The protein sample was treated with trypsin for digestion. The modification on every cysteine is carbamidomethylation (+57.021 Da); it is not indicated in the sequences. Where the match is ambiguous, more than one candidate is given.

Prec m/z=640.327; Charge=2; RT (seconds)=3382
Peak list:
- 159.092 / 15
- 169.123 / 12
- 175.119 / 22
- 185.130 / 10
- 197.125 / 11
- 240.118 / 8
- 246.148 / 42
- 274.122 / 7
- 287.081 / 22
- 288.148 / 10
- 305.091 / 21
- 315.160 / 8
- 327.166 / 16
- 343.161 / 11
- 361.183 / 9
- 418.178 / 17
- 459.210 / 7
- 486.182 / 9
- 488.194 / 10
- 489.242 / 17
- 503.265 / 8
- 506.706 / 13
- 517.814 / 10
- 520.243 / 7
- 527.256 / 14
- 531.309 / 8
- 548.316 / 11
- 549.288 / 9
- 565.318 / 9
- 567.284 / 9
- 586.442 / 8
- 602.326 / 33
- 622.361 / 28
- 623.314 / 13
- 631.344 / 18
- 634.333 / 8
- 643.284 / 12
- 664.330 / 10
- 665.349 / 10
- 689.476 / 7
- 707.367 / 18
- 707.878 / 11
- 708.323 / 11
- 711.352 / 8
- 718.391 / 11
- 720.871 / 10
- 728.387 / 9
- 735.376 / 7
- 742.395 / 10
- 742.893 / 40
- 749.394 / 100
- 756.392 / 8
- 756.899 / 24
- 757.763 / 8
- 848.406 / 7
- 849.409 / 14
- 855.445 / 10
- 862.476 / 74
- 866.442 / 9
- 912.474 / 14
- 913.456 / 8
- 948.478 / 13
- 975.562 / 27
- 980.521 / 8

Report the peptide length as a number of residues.
Its length is 11 residues.

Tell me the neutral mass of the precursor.
1278.639 Da, the result of (m/z minus 1.00728) times 2.

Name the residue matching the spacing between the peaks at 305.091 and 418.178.
The peaks are 113.087 apart, matching leucine or isoleucine (L/I) with residue mass 113.084.

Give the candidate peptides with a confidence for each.
1. GSCLLFLQDAR (very high, 99%)

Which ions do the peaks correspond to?
y(1)+	175.119
b(3)-H2O+	287.081
b(3)+	305.091
y(3)+	361.183
b(4)+	418.178
y(4)+	489.242
y(5)+	602.326
y(6)+	749.394
y(7)+	862.476
y(8)+	975.562

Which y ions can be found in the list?
y1, y3, y4, y5, y6, y7 and y8.

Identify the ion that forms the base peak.
The ion y(6)+ gives the peak at m/z 749.394; it corresponds to the last 6 residues (FLQDAR), charge 1+.